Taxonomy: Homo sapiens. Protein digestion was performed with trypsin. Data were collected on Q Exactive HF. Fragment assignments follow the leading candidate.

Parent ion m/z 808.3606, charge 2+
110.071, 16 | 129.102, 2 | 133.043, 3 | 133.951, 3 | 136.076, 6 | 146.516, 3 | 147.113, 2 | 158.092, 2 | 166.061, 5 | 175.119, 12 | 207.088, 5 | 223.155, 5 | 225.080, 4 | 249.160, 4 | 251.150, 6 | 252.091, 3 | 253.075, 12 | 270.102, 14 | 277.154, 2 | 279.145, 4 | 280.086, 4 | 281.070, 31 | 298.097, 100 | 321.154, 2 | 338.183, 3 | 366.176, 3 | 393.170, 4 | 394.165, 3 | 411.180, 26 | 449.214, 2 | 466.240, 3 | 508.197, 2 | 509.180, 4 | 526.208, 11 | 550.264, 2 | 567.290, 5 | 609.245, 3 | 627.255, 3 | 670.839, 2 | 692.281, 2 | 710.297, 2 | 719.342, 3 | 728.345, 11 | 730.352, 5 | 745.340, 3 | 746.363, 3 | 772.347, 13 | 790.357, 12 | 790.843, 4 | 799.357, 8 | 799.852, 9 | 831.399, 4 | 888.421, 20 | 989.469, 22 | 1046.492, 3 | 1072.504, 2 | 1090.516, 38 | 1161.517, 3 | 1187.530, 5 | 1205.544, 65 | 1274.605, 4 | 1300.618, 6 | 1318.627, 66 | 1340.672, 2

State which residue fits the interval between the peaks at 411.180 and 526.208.
With a residue mass of 115.027, aspartate (D) matches the gap of 115.028.

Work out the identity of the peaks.
ion	m/z
y1	175.119
y2	338.183
y3	466.240
y4	567.290
y5	730.352
y6	831.399
y7	888.421
y8	989.469
y9	1090.516
y10	1205.544
y11	1318.627
y12²⁺	728.345
b2	298.097
b3	411.180
b4	526.208
b5	627.255
b7²⁺	393.170
y1-NH3	158.092
y2-NH3	321.154
y3-NH3	449.214
y4-NH3	550.264
y9-H2O	1072.504
y10-H2O	1187.530
y11-H2O	1300.618
y12-H2O²⁺	719.342
b2-H2O	280.086
b4-H2O	508.197
b5-H2O	609.245
b6-H2O	710.297
a1	133.043
a2	270.102
p-H2O²⁺	799.357
p-NH3²⁺	799.852
int. HL-CO	223.155
int. HL	251.150
int. HLD	366.176
imm(H)	110.071
imm(Y)	136.076

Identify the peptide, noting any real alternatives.
1. C[Carbamidomethyl]HLDTTGTYTQYR [0.99]

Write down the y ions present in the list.
y1, y2, y3, y4, y5, y6, y7, y8, y9, y10, y11 and y12.